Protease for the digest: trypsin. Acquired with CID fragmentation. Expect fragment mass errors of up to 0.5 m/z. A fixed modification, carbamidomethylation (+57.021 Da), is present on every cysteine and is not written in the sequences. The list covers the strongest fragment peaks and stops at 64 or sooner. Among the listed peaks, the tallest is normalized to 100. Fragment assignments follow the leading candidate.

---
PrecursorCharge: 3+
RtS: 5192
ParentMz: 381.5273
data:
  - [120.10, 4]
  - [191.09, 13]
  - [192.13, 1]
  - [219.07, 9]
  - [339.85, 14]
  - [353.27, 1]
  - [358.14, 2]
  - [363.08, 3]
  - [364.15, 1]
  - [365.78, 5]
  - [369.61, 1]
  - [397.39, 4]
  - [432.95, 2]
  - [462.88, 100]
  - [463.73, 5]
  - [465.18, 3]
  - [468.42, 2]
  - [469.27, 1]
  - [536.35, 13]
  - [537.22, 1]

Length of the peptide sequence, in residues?
A total of 9 residues.

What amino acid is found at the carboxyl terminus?
That is arginine (R).

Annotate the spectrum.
[(339.85, "y5²⁺"), (397.39, "y6²⁺ +D"), (462.88, "y7²⁺ +M"), (536.35, "y8²⁺ +F"), (219.07, "b2 +AF"), (465.18, "b4 +MD"), (191.09, "a2"), (120.10, "imm(F)")]

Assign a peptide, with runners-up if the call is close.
{"AFMDDKLFR": "confident, 99%"}

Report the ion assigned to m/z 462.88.
The ion y7²⁺ gives the peak at m/z 462.88; it corresponds to the last 7 residues (MDDKLFR), charge 2+.

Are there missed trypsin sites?
Missed cleavages: 1; C-terminal to K6.

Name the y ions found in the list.
y5, y6, y7 and y8.

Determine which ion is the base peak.
m/z 462.88 is identified as y7²⁺, representing the last 7 residues (MDDKLFR), charge 2+.